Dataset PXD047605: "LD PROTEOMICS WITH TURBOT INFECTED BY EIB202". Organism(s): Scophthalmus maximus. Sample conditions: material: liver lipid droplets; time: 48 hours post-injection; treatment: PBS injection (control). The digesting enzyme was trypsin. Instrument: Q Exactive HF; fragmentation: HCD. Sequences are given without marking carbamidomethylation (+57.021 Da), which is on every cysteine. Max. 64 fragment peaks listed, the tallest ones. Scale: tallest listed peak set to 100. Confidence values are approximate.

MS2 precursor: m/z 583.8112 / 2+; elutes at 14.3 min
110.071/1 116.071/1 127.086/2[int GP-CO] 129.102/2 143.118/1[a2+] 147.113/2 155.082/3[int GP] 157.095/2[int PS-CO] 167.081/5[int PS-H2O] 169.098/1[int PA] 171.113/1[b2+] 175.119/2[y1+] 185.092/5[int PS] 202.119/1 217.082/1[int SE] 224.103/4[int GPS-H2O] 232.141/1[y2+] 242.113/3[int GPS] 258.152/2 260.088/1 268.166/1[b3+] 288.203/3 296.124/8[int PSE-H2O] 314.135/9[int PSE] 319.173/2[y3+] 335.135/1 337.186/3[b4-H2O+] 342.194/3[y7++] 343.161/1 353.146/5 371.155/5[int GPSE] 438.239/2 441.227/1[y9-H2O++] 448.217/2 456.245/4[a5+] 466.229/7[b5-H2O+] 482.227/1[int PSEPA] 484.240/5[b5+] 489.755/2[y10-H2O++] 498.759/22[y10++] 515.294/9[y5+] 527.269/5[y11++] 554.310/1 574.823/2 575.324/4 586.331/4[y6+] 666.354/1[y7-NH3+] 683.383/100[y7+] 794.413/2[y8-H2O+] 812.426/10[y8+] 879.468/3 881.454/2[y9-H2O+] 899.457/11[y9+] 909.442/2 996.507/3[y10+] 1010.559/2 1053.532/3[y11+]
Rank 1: LGPSEPAPVSGR, near certain
Mods: none
Calculated monoisotopic mass: 1165.6091 Da
Precursor mass error: -1.1 ppm
Bonds covered: 10 of 11
Neutral mass: 1165.608 Da
Stretches of unproven order: P8-V9